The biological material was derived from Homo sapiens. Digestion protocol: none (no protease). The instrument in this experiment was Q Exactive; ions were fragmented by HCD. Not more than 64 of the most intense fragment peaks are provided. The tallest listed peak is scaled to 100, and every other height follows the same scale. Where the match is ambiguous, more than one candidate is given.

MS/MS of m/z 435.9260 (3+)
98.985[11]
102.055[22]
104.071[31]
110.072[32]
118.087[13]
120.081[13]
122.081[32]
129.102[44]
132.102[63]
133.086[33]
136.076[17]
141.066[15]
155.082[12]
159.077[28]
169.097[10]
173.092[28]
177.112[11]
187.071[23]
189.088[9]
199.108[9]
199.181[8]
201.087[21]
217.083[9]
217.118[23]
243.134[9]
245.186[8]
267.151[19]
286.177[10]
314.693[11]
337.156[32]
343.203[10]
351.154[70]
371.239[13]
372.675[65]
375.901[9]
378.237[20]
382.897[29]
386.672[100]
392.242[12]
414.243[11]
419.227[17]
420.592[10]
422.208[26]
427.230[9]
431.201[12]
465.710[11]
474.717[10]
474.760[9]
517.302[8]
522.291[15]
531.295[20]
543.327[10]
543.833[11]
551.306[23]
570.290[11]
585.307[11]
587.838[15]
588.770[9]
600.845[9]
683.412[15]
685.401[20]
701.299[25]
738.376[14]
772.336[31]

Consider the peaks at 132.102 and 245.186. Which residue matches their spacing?
Measured gap 113.084 versus residue mass 113.084: a match to leucine or isoleucine (L/I).

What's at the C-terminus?
It is leucine or isoleucine (L/I).

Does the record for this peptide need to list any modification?
None.

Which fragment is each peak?
y1 +I at 132.102, y2 +L at 245.186, y7^2 at 378.237, b3 +REK at 414.243, b4 +H at 551.306, b8^2 at 474.760, b9^2 +I at 531.295, b10^2 +L at 587.838, b4-18^2 at 267.151, b9-18^2 at 522.291, imm. E at 102.055, imm. H at 110.072

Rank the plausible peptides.
1. REKHPDGKILI	confident, 99%